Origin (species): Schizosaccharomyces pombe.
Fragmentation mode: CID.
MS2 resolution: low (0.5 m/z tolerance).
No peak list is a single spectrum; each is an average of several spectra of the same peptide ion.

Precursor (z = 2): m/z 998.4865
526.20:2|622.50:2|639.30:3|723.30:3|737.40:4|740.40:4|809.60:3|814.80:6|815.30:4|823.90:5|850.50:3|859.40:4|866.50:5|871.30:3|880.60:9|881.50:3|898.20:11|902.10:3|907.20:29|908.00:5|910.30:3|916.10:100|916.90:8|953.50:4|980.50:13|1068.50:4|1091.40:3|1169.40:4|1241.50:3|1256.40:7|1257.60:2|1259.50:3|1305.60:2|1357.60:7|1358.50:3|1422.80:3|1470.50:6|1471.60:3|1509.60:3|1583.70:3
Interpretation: NAQVILTSTDSEYSHLAF
Conf.: 99%
Modified residues: none
Chemical formula: C88H134N22O31
Theoretical neutral mass: 1994.9585 Da
Intensity explained: 74%
Protein match: Peroxiredoxin tpx1 (tpx1, O74887)
Protein positions: 66-83
Annotation: b5 at 526.20, b6-NH3 at 622.50, b6 at 639.30, b7-NH3 at 723.30, y6 at 737.40, b7 at 740.40, b8-H2O at 809.60, y7 at 866.50, b16²⁺ at 880.60, b17-H2O²⁺ at 907.20, b17²⁺ at 916.10, y8 at 953.50, y9 at 1068.50, y10 at 1169.40, b12-H2O at 1241.50, y11 at 1256.40, y11 isotope at 1257.60, b12 at 1259.50, y12 at 1357.60, y12 isotope at 1358.50, b13 at 1422.80, y13 at 1470.50, y13 isotope at 1471.60, b14 at 1509.60, y14 at 1583.70